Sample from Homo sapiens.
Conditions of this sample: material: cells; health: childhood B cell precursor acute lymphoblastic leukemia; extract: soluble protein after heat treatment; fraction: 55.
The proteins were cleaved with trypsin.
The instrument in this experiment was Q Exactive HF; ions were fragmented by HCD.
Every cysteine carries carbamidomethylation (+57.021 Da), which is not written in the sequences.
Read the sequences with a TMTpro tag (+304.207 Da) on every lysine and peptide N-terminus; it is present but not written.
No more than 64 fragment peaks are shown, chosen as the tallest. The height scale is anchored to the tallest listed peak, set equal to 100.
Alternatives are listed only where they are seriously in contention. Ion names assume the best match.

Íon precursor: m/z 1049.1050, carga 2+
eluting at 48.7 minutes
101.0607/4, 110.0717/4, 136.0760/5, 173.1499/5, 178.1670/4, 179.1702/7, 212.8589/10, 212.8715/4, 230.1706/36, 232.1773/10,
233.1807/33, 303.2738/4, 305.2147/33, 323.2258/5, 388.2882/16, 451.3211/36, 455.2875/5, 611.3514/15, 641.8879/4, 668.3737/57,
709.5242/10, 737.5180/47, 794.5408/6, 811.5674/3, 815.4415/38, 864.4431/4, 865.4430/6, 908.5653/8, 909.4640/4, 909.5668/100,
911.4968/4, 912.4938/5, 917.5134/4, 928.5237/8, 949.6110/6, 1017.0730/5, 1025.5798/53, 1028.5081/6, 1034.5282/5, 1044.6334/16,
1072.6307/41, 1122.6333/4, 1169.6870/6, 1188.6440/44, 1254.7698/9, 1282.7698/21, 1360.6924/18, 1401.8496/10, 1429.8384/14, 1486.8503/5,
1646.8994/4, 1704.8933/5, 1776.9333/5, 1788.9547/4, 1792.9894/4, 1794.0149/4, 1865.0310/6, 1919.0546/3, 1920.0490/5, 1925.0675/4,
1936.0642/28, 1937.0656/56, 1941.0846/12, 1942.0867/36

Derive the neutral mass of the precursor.
Subtract 1.00728 from the m/z and multiply the result by 2: 2096.195 Da.

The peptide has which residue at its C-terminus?
K = lysine.

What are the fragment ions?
{"451.3211": "y1 +K", "611.3514": "y2 +C", "668.3737": "y3 +G", "815.4415": "y4 +F", "928.5237": "y5 +L", "1025.5798": "y6 +P", "1188.6440": "y7 +Y", "1360.6924": "y9 +GD", "737.5180": "b1 +K", "794.5408": "b2 +G", "909.5668": "b3 +D", "1072.6307": "b4 +Y", "1169.6870": "b5 +P", "1282.7698": "b6 +L", "641.8879": "b6++", "1429.8384": "b7 +F", "1486.8503": "b8 +G", "1646.8994": "b9 +C", "911.4968": "y5-NH3", "709.5242": "a1", "1044.6334": "a4", "1254.7698": "a6", "1401.8496": "a7", "136.0760": "imm(Y)", "305.2147": "intact tag"}

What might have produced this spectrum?
KGDYPLFGCK, high

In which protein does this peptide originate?
mRNA cap guanine-N(7) methyltransferase (RNMT, O43148), residues 348 to 357.

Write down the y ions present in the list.
y1, y2, y3, y4, y5, y6, y7 and y9.